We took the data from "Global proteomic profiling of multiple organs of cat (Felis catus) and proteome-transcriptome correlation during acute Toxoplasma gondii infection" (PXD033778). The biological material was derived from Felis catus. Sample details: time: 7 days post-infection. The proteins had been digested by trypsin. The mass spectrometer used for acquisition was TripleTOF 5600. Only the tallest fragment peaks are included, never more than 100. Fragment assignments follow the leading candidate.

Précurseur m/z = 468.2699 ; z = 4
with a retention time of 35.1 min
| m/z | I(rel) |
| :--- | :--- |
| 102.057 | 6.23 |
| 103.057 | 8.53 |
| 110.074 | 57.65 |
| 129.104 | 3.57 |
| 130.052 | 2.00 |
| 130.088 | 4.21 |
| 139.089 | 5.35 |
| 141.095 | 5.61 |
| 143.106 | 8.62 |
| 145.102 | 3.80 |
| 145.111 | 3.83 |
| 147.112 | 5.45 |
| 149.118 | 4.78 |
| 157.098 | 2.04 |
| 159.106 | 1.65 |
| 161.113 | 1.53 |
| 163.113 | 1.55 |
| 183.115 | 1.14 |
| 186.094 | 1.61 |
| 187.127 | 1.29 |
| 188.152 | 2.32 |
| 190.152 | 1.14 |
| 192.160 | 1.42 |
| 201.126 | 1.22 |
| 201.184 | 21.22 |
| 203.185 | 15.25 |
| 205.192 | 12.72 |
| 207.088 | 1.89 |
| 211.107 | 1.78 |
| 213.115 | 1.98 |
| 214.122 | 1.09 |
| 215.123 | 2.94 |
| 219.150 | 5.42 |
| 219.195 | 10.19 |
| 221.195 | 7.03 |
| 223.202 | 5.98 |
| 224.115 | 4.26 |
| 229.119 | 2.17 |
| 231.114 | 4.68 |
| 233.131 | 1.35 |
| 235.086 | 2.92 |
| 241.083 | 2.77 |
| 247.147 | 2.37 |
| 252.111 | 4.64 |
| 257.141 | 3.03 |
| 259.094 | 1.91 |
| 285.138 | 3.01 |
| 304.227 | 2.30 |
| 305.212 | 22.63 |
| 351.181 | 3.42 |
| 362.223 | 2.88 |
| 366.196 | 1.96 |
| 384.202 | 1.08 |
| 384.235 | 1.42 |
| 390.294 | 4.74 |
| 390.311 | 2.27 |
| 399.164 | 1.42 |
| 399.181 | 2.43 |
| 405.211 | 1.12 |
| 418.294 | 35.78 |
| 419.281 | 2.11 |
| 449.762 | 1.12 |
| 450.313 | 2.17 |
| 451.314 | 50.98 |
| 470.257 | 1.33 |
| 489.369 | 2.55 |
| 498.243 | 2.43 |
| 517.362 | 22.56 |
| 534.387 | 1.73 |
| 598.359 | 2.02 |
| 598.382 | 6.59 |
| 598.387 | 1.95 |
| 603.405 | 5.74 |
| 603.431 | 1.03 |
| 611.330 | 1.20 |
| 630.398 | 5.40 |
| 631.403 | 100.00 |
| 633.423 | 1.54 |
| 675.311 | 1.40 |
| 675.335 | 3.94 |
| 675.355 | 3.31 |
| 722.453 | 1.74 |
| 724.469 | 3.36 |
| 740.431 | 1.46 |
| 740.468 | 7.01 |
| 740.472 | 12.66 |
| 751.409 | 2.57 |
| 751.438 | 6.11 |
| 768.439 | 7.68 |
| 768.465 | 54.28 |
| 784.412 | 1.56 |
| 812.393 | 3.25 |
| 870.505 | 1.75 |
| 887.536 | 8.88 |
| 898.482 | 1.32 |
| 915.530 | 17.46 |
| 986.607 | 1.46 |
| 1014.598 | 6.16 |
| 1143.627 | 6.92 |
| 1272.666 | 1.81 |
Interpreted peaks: 110.074 (Imm-H); 305.212 (whole tag); 384.202 (int HFV); 390.294 (a1); 418.294 (b1); 449.762 (b5-NH3++); 451.314 (y1); 489.369 (a2); 498.243 (int VNHF); 517.362 (b2); 598.387 (y2); 603.405 (a3); 611.330 (y7-H2O++); 631.403 (b3); 740.468 (a4); 751.438 (b4-NH3); 768.465 (b4); 887.536 (a5); 915.530 (b5); 986.607 (a6); 1014.598 (b6); 1143.627 (b7); 1272.666 (b8)
Peptide: (itraq8)-LVNHFVEEFK(itraq8) (99%)
Theoretical neutral mass: 1869.0610 Da
Bond coverage: 9 of 9
Protein: Heat shock protein family A (Hsp70) member 1B (LOC105260573, A0ABI7Y0D6)
Species: Felis catus
Precursor neutral mass: 1869.050 Da
Stretches of unproven order: none